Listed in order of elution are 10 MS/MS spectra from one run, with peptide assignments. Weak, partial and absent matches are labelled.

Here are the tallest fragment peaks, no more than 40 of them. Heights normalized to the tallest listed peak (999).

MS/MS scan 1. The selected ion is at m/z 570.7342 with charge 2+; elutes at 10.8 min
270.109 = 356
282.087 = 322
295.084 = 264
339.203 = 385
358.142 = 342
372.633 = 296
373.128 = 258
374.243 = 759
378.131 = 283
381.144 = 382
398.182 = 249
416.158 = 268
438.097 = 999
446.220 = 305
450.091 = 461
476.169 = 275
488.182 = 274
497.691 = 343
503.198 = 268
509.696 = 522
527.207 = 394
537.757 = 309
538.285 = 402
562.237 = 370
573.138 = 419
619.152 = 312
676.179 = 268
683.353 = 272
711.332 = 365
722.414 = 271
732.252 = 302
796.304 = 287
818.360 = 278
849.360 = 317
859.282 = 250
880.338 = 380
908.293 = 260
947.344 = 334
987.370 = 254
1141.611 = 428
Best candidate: no reliable match

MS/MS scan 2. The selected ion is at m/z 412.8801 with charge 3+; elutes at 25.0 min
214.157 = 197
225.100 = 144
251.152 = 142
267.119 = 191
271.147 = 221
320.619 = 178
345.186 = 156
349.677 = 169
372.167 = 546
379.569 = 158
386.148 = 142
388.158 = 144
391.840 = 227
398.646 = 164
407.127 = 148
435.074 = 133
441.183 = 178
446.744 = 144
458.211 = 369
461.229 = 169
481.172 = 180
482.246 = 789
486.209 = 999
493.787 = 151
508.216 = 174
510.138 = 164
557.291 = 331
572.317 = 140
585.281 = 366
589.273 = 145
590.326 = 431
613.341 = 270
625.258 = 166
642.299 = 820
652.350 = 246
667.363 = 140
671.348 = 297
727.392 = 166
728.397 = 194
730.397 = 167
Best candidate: unassigned

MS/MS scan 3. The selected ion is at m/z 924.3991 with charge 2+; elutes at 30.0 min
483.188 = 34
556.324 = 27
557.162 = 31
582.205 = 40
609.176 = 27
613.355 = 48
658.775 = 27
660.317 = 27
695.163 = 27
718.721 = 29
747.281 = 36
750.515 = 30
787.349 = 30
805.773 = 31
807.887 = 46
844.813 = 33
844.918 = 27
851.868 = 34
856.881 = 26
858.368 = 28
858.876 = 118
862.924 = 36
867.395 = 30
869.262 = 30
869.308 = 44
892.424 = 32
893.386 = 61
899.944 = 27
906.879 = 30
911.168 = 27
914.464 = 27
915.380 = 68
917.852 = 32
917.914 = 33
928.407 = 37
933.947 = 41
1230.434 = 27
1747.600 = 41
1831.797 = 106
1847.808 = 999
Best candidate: no reliable match

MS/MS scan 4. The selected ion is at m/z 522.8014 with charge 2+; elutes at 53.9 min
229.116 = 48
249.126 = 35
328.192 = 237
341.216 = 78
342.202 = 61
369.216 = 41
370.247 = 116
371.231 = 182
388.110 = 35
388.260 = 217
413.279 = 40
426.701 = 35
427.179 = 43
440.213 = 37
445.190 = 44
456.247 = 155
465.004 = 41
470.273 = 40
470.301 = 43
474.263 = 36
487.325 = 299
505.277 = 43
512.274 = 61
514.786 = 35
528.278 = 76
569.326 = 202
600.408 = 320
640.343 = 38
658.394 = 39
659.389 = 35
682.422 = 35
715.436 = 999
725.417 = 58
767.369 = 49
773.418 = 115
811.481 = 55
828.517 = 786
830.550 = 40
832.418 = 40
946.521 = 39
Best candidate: SEIDLVQIK
Estimated confidence: good, 95%
Close rivals: none found
Marked peaks: 715.44 [y6], 828.52 [y7], 600.41 [y5], 487.33 [y4], 388.26 [y3], 371.23 [y3-NH3], 456.25 [internal-DLVQ], 370.25 [y3-H2O], 341.22 [internal-LVQ], 342.20 [internal-IDL], 811.48 [y7-NH3], 445.19 [b4], 470.30 [y4-NH3], 427.18 [b4-H2O], 470.27 [y8-H2O^2]

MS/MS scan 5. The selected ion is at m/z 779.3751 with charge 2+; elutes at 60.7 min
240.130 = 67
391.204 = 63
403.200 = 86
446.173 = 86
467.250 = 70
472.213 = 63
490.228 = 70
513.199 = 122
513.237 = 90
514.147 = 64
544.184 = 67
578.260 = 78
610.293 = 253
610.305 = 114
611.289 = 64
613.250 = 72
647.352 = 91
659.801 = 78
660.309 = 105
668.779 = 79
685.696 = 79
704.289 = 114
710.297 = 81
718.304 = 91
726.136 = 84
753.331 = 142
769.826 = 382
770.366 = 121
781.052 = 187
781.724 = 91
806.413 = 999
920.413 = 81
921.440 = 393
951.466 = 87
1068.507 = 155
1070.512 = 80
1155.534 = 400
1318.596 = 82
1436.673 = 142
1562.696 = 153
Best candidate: unidentified

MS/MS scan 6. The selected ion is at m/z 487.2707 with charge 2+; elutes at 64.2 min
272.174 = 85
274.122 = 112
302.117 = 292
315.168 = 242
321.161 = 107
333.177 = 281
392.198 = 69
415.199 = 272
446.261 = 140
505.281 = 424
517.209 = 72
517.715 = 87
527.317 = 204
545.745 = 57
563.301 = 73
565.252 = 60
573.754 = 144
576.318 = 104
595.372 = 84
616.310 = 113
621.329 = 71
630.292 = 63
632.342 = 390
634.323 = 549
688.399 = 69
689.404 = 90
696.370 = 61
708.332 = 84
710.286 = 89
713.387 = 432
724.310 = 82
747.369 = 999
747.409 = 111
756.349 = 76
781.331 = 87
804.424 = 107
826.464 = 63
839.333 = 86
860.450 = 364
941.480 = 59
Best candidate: LLDWIEGK
Estimated confidence: good, 95%
Close rivals: none found
Marked peaks: 747.37 [y6], 632.34 [y5], 860.45 [y7], 333.18 [y3], 415.20 [internal-LDW], 315.17 [y3-H2O], 446.26 [y4]

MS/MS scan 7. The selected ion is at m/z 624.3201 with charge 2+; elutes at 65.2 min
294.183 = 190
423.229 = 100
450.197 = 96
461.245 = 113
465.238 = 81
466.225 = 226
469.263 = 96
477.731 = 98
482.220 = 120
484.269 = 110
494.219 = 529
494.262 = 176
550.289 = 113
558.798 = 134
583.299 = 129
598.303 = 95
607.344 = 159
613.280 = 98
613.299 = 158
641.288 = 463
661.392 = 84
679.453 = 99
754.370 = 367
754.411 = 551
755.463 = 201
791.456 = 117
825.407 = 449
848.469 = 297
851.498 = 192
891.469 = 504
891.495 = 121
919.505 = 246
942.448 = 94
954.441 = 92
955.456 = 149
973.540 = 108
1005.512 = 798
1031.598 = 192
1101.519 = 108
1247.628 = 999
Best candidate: not identified

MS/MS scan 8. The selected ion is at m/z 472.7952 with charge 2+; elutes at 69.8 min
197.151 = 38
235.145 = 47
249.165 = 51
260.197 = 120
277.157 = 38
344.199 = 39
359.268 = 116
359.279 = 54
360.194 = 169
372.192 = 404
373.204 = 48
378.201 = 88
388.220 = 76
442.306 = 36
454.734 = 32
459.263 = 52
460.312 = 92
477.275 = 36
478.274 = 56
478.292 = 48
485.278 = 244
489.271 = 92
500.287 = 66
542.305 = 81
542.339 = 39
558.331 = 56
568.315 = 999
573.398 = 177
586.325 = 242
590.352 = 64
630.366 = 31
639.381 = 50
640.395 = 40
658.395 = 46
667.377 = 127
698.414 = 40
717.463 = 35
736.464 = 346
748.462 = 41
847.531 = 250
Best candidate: not identified

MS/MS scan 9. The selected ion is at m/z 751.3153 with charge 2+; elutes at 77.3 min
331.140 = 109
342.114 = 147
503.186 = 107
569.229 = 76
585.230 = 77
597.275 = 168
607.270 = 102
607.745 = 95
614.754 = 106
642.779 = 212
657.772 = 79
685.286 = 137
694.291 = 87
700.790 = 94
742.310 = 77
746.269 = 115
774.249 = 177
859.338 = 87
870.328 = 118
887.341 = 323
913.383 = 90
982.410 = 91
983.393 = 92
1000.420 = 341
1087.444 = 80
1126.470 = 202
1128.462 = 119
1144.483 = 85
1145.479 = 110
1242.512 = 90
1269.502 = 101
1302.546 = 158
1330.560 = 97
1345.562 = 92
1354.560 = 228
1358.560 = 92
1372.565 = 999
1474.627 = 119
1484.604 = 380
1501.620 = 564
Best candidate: no reliable match

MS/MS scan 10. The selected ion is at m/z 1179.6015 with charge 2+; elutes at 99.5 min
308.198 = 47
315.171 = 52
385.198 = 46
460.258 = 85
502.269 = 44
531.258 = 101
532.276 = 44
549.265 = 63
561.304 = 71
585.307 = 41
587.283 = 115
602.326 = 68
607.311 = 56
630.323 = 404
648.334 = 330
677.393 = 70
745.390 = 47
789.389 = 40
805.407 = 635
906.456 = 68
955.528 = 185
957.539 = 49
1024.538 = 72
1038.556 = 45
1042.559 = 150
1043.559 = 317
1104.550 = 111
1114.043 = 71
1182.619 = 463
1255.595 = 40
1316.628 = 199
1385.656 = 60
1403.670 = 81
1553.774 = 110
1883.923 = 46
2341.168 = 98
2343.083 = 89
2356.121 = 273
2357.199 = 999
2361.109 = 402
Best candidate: NEKYIPSM(ox)HLSSKYGPISYK
Estimated confidence: tentative, 60%
Close rivals: none found
Marked peaks: 630.32 [b5-H2O], 648.33 [b5], 1316.63 [b11], 955.53 [y8], 1042.56 [y9], 1403.67 [b12], 1024.54 [y9-H2O], 1385.66 [b12-H2O], 745.39 [b6]

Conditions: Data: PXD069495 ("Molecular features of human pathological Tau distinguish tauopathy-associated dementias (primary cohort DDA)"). Sample origin: Homo sapiens. Pathological Tau was isolated from post-mortem brains of people with different tauopathies (Alzheimer disease, familial AD, chronic traumatic encephalopathy, corticobasal degeneration, Pick's disease, progressive supranuclear palsy, dementia with Lewy bodies) and healthy controls to map disease-specific post-translational modifications. This subset holds data-dependent acquisition runs of sarkosyl-insoluble Tau fractions from Alzheimer disease and chronic traumatic encephalopathy cases. Sample conditions: material: cerebral cortex; clinical group: chronic traumatic encephalopathy; extract: sarkosyl-insoluble fraction. Proteins were digested with trypsin. Mass spectrometer used: timsTOF Pro.